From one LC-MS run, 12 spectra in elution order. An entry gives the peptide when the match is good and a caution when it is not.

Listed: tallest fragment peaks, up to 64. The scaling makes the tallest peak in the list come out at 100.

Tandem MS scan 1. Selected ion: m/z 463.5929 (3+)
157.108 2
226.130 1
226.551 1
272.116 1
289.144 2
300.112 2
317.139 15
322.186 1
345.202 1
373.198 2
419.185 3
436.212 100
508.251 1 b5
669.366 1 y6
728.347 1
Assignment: EGHAIIVTGHNLK [60%]; else anything else [40%]

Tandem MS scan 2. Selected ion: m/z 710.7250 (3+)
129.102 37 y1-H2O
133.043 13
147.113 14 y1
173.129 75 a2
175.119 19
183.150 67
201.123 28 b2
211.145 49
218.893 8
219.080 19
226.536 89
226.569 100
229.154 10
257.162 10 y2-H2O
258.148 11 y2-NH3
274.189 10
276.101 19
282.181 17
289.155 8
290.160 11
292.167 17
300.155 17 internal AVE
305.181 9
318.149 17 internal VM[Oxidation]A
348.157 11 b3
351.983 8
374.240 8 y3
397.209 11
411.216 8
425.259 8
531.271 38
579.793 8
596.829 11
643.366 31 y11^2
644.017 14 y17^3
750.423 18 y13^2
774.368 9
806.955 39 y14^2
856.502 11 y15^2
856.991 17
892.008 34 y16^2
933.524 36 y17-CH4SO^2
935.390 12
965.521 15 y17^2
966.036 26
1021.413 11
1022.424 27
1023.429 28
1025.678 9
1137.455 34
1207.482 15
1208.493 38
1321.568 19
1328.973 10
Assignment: TVM[Oxidation]AVLVDKREQAAVEVQK [90%]

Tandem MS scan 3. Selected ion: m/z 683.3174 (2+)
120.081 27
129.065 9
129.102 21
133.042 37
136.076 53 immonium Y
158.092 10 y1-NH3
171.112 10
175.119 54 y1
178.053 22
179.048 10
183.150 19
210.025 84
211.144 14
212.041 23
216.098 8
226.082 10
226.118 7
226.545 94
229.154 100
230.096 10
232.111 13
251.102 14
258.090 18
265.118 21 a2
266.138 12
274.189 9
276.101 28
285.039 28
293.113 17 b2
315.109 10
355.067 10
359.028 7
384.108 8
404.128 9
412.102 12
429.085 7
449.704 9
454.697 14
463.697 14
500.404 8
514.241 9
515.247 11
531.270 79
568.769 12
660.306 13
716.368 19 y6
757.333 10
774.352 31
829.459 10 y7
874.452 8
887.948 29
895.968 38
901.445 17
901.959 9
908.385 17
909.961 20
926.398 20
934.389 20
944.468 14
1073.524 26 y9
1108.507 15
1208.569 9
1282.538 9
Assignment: YEEDLENINAR [99%]

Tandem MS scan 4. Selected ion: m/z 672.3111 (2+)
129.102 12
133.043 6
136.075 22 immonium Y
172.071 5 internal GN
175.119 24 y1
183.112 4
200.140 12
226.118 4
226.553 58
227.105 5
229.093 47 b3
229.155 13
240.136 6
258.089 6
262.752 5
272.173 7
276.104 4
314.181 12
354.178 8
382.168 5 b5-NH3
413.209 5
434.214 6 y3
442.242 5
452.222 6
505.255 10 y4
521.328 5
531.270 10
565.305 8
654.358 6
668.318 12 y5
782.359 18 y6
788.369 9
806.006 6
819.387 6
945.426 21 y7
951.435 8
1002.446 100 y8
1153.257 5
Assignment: GGNIGYNYAQMR [99%]

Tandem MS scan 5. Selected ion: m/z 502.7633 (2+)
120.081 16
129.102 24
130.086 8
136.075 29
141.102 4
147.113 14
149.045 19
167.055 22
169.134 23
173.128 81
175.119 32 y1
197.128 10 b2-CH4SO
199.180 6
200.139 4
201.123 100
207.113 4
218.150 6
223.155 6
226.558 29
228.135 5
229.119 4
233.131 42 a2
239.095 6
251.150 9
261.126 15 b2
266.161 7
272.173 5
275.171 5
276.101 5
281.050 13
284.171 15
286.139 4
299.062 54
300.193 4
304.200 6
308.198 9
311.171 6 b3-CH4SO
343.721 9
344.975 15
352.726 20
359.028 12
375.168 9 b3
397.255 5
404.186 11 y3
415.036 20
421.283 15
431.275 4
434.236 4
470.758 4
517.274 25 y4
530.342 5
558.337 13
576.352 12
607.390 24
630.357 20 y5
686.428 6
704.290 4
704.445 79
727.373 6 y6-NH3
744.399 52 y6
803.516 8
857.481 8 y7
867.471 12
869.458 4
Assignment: M[Oxidation]LNILNDR [98%]

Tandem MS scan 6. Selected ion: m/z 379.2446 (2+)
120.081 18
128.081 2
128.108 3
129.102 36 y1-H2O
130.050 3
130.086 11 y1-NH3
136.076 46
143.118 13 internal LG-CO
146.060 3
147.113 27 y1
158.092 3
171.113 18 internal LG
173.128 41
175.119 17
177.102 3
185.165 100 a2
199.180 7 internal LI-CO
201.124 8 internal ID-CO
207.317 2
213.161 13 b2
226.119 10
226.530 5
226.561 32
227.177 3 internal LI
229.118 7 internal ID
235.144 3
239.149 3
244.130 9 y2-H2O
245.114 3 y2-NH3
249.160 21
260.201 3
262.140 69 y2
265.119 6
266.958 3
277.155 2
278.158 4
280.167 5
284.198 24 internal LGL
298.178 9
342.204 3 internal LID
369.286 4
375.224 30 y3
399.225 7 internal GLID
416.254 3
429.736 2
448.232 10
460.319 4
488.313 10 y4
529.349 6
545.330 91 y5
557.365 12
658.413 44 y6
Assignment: VLGLIDK [99%]

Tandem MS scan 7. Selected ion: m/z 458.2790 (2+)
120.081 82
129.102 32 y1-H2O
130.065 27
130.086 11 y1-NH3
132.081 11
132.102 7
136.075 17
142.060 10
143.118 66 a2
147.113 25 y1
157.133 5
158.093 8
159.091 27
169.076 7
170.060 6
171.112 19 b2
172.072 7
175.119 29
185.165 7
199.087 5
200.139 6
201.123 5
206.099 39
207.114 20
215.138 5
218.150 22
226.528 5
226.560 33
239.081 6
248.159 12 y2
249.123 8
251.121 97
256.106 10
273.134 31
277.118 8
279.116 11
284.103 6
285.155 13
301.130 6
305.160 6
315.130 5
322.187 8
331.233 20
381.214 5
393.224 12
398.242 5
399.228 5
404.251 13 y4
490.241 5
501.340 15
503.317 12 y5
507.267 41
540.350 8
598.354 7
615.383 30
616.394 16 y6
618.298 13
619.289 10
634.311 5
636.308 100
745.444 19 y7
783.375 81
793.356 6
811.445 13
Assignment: GIELVGVTK [99%]

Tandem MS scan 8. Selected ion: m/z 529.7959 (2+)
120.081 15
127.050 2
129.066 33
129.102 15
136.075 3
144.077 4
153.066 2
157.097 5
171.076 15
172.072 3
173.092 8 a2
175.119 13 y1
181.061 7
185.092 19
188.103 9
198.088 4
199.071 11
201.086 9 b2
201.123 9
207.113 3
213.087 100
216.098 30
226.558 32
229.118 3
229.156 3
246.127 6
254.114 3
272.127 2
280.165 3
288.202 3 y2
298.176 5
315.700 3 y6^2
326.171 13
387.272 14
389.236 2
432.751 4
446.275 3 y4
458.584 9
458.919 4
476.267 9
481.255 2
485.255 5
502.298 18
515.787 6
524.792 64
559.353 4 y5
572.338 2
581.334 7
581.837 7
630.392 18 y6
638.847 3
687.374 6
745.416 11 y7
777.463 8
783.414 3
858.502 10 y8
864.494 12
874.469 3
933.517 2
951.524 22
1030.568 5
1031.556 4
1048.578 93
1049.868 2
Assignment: AEIDALTGLR [90%]

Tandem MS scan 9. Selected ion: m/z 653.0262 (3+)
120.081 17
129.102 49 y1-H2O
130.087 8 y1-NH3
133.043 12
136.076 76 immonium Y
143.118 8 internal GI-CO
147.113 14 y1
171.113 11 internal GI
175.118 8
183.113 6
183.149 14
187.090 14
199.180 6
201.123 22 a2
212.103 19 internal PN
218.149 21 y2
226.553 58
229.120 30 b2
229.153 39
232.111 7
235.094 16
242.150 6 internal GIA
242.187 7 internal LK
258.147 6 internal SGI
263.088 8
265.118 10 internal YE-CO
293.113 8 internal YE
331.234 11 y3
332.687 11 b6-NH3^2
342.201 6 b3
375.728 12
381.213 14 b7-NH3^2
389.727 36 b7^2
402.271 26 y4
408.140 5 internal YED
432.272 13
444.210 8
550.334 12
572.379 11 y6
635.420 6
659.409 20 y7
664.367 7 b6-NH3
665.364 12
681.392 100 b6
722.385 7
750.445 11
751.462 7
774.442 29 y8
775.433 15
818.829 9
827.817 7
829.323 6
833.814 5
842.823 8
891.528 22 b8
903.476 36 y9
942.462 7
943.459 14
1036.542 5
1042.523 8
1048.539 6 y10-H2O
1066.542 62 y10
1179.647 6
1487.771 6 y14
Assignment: IDLKPNPLYEDSGIALAK [99%]

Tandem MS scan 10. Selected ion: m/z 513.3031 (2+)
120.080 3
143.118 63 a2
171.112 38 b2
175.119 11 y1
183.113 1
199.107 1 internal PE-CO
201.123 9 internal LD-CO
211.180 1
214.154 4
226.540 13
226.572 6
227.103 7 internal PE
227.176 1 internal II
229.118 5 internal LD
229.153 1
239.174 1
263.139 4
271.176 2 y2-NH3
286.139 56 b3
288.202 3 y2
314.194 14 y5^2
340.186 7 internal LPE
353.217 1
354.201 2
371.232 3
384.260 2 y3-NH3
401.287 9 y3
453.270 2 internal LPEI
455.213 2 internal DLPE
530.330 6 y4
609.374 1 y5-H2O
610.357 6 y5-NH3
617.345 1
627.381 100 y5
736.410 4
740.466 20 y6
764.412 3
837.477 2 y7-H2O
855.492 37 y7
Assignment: GLDLPEIIR [99%]

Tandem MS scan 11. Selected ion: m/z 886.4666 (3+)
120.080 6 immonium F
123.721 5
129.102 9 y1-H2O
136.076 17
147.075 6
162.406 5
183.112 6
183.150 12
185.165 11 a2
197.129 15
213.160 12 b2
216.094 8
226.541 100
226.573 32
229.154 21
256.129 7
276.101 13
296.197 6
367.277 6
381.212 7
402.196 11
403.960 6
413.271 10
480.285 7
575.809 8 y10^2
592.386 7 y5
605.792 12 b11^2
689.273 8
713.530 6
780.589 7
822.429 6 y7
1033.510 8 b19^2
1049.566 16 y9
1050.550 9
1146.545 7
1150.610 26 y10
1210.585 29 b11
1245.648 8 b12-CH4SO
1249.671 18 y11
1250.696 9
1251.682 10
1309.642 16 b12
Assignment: VLLDAHM[Oxidation]DEIGVVVTNIDDKGFLK [90%]

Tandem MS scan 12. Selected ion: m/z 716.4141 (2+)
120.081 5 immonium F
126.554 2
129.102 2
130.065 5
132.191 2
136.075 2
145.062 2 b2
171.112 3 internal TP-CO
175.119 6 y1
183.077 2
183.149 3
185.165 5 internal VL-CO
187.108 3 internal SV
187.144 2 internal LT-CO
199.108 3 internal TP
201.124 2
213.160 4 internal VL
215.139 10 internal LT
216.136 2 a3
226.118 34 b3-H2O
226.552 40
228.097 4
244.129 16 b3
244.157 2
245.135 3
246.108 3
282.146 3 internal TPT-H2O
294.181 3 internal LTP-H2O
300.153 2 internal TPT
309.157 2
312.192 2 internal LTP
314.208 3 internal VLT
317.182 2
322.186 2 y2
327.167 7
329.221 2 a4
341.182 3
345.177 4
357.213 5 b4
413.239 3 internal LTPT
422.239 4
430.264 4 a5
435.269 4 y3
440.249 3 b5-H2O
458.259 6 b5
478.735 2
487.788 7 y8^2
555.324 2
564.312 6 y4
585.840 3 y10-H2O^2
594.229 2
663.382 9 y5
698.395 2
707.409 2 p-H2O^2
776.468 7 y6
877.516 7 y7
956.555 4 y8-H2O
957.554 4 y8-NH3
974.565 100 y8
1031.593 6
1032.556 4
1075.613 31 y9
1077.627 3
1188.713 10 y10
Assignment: GSVLTPTLVEIFR [99%]

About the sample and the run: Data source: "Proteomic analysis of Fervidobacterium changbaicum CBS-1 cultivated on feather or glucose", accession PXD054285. This sample is of Fervidobacterium changbaicum origin. Digestion protease: trypsin. The mass spectrometer used for acquisition was Orbitrap Exploris 480.